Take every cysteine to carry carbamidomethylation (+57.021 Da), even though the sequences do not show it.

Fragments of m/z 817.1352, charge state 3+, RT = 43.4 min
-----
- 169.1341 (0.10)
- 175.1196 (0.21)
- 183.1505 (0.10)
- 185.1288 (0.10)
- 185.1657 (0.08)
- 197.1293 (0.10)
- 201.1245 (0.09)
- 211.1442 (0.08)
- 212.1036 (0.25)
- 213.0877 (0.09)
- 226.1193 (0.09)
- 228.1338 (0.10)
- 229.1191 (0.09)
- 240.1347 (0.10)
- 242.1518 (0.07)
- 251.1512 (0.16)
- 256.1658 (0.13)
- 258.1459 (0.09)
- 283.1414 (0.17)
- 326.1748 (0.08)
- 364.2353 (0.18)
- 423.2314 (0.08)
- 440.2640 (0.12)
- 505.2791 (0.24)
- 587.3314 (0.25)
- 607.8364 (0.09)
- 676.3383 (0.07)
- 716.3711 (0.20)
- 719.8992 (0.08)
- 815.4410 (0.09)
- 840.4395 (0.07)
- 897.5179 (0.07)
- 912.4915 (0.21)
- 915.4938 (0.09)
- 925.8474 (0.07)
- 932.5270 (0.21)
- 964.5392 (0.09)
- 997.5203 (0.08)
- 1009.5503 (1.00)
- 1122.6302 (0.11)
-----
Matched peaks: 175.1196 is y1, 440.2640 is y4, 587.3314 is y5, 716.3711 is y6, 815.4410 is y7, 912.4915 is y8, 1009.5503 is y9, 505.2791 is y9 2+, 1122.6302 is y10, 251.1512 is b2, 364.2353 is b3, 932.5270 is b9, 607.8364 is b12 2+, 423.2314 is y4-NH3, 169.1341 is int. PV-CO, 183.1505 is int. LP-CO, 185.1288 is int. AL, 197.1293 is int. PV, 201.1245 is int. VE-CO, 211.1442 is int. LP, 212.1036 is int. NP, 228.1338 is int. IN, 229.1191 is int. VE, 283.1414 is int. ANP, 326.1748 is int. PVE
Best candidate: LHLVGINANPNALLPPVEFPAPR
Match confidence: high, 99%
Other possibilities: none
Formula: C114H181N31O29; Calculated mass: 2448.3641 Da; Mass error: +8.0 ppm; Intensity explained: 77%; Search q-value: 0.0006; Protein match: Fatty acid synthase (FASN, H0UY83); Residues the ladder does not order: L1-H2, V4-N9, P10-A12, P20-P22

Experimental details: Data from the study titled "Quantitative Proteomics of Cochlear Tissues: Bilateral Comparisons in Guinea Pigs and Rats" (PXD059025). Species listed for the study: Rattus norvegicus and Cavia porcellus. Recorded for this sample: run type: fraction series; material: cochlea (whole tissue); health: healthy; extract: SDS-PAGE in-gel trypsin digest; fraction: gel slice 2. The proteins underwent trypsin digestion. Peptides were fragmented with HCD and the spectra were recorded on Q Exactive.